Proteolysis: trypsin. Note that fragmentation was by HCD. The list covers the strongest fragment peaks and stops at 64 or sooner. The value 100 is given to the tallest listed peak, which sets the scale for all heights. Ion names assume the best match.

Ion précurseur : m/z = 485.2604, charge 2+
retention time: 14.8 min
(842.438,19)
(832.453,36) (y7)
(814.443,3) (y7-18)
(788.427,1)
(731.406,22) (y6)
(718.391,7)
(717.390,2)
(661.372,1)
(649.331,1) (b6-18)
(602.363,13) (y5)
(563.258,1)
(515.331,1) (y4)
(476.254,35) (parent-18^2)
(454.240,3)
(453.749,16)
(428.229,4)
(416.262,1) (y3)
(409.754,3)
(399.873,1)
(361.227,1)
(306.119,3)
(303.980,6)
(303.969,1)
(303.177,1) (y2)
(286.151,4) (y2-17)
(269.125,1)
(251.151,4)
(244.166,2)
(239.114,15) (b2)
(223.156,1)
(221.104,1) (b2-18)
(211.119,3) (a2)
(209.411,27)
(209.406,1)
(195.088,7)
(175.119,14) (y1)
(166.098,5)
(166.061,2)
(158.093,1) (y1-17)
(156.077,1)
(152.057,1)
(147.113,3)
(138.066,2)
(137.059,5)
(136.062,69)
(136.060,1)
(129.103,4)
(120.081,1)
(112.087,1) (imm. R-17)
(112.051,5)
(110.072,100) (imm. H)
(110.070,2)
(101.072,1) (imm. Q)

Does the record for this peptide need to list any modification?
Nope.

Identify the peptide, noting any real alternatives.
HTESVLQR
Match probability: 99%